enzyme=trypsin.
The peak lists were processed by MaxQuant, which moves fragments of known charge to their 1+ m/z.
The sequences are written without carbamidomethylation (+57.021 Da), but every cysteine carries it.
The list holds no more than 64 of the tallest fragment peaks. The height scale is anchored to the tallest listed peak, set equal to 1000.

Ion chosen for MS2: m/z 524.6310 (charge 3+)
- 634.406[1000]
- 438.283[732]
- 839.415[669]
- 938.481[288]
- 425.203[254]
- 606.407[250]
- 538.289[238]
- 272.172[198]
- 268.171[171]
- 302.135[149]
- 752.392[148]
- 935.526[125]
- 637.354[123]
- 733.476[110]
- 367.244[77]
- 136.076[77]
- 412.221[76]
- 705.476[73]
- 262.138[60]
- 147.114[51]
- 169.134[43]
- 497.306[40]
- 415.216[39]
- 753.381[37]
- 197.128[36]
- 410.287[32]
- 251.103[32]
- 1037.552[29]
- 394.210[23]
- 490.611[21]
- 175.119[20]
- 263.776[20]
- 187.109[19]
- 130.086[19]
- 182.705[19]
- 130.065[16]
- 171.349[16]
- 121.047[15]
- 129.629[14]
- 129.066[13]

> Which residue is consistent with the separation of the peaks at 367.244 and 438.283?
Taking the difference yields 71.039, in agreement with alanine (A), residue mass 71.037.

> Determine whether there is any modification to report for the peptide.
No, there is none to report.

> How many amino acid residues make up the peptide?
14 residues long.

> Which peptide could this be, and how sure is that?
RPLAPVVSDVIYDK
Estimated probability: 0.99

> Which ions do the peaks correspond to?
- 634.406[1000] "b6"
- 438.283[732] "b4"
- 839.415[669] "y7"
- 938.481[288] "y8"
- 425.203[254] "y3"
- 606.407[250] "a6"
- 538.289[238] "y4"
- 272.172[198] "?"
- 268.171[171] "b5(2+)"
- 302.135[149] "int(VSD)"
- 752.392[148] "y6"
- 935.526[125] "b9"
- 637.354[123] "y5"
- 733.476[110] "b7"
- 367.244[77] "b3"
- 136.076[77] "Imm-Y"
- 412.221[76] "?"
- 705.476[73] "a7"
- 262.138[60] "y2"
- 147.114[51] "y1"
- 169.134[43] "int(PV-CO)"
- 497.306[40] "?"
- 415.216[39] "int(SDVI)"
- 753.381[37] "?"
- 197.128[36] "int(PV)"
- 410.287[32] "a4"
- 251.103[32] "?"
- 1037.552[29] "y9"
- 394.210[23] "?"
- 490.611[21] "?"
- 175.119[20] "b3-H2O(2+)"
- 263.776[20] "?"
- 187.109[19] "int(VS)"
- 130.086[19] "y1-NH3"
- 182.705[19] "?"
- 130.065[16] "?"
- 171.349[16] "?"
- 121.047[15] "?"
- 129.629[14] "?"
- 129.066[13] "?"

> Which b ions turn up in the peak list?
b3, b4, b5, b6, b7 and b9.

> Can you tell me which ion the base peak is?
m/z 634.406 is identified as b6, representing the first 6 residues (RPLAPV), charge 1+.

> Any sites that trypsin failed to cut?
There are none.